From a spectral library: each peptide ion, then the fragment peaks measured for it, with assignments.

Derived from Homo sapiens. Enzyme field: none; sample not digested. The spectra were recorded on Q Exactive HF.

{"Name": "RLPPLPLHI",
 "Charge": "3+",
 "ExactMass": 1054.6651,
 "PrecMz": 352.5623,
 "peakList": {"270.192": [100.0, "b2"],"244.213": 92.2,"104.071": 65.2,"86.097": [48.8, "L/I immonium"],"110.071": [43.2, "H immonium"],"184.125": [42.9, "b3²⁺"],"269.160": [37.1, "y2"],"193.108": 31.4,"313.855": 31.2,"123.117": 29.0,"202.107": 22.9,"221.103": 19.0,"170.128": 17.1,"187.126": 14.6,"417.296": 14.3,"367.247": [12.9, "b3"],"249.184": 11.2,"88.022": 11.0,"143.094": 10.8,"479.298": [10.2, "y4"],"81.070": 9.4,"84.081": 8.9,"277.632": 8.8,"348.204": [8.6, "PLH internal"],"251.149": [7.6, "y2-H2O"],"223.155": 7.3,"114.103": 7.3,"120.081": 7.2,"102.092": 6.8,"335.160": 6.4,"302.195": 6.0,"83.086": 6.0,"242.198": [6.0, "a2"],"294.176": 5.8,"131.129": 5.7,"156.113": 5.5,"156.077": 5.5,"132.102": [5.5, "y1"],"165.091": 5.4,"338.206": 5.3,"284.186": 5.1,"461.287": [4.9, "y4-H2O"],"168.138": 4.8,"382.244": [4.7, "y3"],"74.061": 4.7,"227.187": 4.7,"392.228": 4.5,"138.066": 4.5,"153.139": 4.4,"99.092": 4.2,"245.150": 4.2,"263.905": 4.1,"193.138": 4.1,"279.145": 4.1,"218.655": 4.0,"549.385": 4.0,"216.123": 4.0,"240.152": [3.9, "y4²⁺"],"162.076": 3.7,"85.076": 3.6,"104.078": 3.5,"183.149": 3.5,"139.051": 3.5,"296.153": 3.4,"354.731": 3.3,"145.049": 3.2,"324.216": 3.1,"85.102": 3.1,"298.854": 3.0,"571.389": 3.0,"294.506": 2.9,"129.070": 2.9,"133.065": 2.9,"128.107": 2.8,"417.243": 2.8,"95.086": 2.8,"141.070": 2.8,"281.915": 2.6,"295.661": 2.6,"334.236": 2.5,"391.772": 2.5,"85.065": 2.5,"366.215": 2.4,"463.284": 2.4,"217.485": 2.3,"211.143": 2.3,"462.270": 2.3,"255.968": 2.2,"225.172": 2.2,"274.156": 2.2,"86.060": 2.2,"112.087": [2.2, "R-NH3 immonium"],"331.864": 2.2,"335.232": 2.2,"156.102": 2.1,"129.102": 2.1,"254.501": 2.1,"262.203": 2.1,"348.674": 2.1,"99.044": 2.1}}
Confidence in the match: 99%